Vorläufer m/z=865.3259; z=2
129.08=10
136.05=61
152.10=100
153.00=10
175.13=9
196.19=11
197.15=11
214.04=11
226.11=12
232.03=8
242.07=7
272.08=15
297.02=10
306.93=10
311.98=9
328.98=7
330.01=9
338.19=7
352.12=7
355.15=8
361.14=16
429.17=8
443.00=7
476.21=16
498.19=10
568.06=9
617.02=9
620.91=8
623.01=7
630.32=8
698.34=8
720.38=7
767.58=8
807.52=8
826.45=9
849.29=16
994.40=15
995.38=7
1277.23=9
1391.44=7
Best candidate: QLLDS(ph)DEEEDDEGR
Estimated probability: 99%
Modifications: phosphorylation on S5
Chemical formula: C64H101N18O36P
Calculated mass: 1728.6363 Da
Mass error: +0.5 ppm
Matched intensity: 22%
Protein's organism: Mus musculus
Neutral mass: 1728.637 Da
Assigned peaks: 361.14 y(3); 849.29 y(7); 476.21 y(4); 214.04 a(2) or y(2)-H2O; 1277.23 y(11)-H3PO4; 175.13 y(1); 355.15 b(3); 232.03 y(2); 720.38 y(6); 242.07 b(2); 338.19 b(3)-NH3

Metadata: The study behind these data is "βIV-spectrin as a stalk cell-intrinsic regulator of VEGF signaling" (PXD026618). Organism(s): Mus musculus. Spectra were acquired on Orbitrap Fusion Lumos. Fragment m/z values are accurate only to about 0.5.